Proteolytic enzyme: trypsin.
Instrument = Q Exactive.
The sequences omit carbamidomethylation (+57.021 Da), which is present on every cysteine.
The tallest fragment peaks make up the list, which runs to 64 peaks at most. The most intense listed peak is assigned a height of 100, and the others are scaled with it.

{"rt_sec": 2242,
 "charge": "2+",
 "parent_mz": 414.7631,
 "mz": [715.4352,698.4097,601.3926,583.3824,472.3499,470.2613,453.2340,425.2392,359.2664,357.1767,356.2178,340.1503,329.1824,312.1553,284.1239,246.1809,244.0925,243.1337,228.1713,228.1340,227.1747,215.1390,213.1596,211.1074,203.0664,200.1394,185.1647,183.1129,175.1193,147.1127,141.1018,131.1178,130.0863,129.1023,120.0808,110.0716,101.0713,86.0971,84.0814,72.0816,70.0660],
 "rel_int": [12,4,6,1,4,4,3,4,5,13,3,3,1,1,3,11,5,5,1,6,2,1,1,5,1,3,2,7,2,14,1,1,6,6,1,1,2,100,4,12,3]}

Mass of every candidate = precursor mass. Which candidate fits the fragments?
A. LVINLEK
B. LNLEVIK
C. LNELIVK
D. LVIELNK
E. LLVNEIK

C - LNELIVK. Compare the matched b and y ions: 3 for A, 6 for B, 9 for C, 3 for D and 3 for E.

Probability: 0.99
Identified fragments: 147.1127 [y1+], 246.1809 [y2+], 359.2664 [y3+], 472.3499 [y4+], 601.3926 [y5+], 715.4352 [y6+], 228.1340 [b2+], 357.1767 [b3+], 470.2613 [b4+], 129.1023 [y1-H2O+], 130.0863 [y1-NH3+], 228.1713 [y2-H2O+], 583.3824 [y5-H2O+], 698.4097 [y6-NH3+], 211.1074 [b2-NH3+], 340.1503 [b3-NH3+], 453.2340 [b4-NH3+], 200.1394 [a2+], 329.1824 [a3+], 185.1647 [int(IV-CO)], 213.1596 [int(IV)], 215.1390 [int(EL-CO)], 227.1747 [int(LI)], 243.1337 [int(EL)], 244.0925 [int(NE)], 356.2178 [int(ELI)], 72.0816 [imm V], 84.0814 [imm K-NH3], 86.0971 [imm L/I]